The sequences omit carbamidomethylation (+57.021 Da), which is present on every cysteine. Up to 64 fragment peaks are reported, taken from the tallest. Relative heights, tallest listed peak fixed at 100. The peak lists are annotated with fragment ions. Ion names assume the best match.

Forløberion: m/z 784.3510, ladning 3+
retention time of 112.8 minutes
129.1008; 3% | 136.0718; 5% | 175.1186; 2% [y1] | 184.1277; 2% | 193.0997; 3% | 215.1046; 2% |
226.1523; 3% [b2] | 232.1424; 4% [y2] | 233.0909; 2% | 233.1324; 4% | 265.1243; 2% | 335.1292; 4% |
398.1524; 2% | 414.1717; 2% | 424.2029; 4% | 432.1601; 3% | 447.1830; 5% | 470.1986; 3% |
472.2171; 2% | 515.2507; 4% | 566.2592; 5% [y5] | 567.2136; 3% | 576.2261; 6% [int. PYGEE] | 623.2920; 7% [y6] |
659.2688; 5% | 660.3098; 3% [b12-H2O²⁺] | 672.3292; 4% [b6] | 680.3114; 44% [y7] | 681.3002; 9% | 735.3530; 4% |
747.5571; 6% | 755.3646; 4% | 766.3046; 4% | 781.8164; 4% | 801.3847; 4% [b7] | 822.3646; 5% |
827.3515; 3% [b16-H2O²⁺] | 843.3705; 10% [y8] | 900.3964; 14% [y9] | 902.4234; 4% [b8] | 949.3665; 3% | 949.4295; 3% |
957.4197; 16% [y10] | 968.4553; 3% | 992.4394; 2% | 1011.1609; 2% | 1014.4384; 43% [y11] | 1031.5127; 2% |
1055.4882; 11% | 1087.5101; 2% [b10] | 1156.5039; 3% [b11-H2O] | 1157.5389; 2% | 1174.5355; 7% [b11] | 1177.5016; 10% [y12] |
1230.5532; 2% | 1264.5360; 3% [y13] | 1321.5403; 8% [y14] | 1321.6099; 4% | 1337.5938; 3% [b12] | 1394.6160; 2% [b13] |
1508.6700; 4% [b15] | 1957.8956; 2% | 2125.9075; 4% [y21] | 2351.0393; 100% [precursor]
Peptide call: PKPYGEETQGSYGGGYGGGNYGR (confident, 99%)
Modifications: none
Formula: C102H143N29O36
Explained intensity: 71%
Cleavages seen: 16 of 22
Observed mass: 2350.031 Da
Order not shown by the fragments: P1-K2, P3-E6, G19-Y21

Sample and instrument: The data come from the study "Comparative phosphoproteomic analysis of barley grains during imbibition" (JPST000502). Sample details: organism: Hordeum vulgare; strain: Golden Promise; material: embryo; extract: phosphopeptide enrichment (HAMMOC, titania). Enzyme used for proteolysis: trypsin. The measurements were made on TripleTOF 5600.